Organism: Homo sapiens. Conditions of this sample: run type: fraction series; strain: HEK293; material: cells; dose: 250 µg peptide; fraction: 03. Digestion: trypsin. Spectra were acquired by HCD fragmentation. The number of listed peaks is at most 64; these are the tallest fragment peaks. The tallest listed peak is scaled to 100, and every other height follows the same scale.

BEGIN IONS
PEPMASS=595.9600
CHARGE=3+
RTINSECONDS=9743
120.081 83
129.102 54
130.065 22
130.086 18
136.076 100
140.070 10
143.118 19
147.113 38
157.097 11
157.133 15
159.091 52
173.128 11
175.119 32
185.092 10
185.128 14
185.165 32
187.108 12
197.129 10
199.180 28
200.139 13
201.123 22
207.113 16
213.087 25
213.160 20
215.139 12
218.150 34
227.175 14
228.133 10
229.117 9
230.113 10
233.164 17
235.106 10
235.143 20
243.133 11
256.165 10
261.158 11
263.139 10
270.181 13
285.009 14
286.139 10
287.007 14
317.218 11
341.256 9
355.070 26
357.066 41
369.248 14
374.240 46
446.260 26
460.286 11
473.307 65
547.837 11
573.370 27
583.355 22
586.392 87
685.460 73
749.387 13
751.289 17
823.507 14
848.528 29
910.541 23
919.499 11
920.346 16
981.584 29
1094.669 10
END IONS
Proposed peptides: {"FSN[Deamidated]TGEDWYVLVGVAK": 0.70, "FSNTGEDWYVLVGVAK as its M+1 isotope": 0.30}
A deamidated peptide is hard to tell from a heavier isotope of the unmodified one.
Protein's organism: Homo sapiens
Marked peaks for the first candidate:
147.113,y(1) +K
218.150,y(2) +A
317.218,y(3) +V
374.240,y(4) +G
473.307,y(5) +V
586.392,y(6) +L
685.460,y(7) +V
848.528,y(8) +Y
235.106,b(2) +FS
129.102,y(1)-18
130.086,y(1)-17
200.139,y(2)-18
201.123,y(2)-17
920.346,b(8)-18
207.113,a(2)
157.097,internal VG
185.165,internal VL-28
213.160,internal VL
228.133,internal GVA
235.143,internal YV-28
256.165,internal VGV
263.139,internal YV
270.181,internal LVG
369.248,internal VLVG
120.081,imm F
136.076,imm Y
159.091,imm W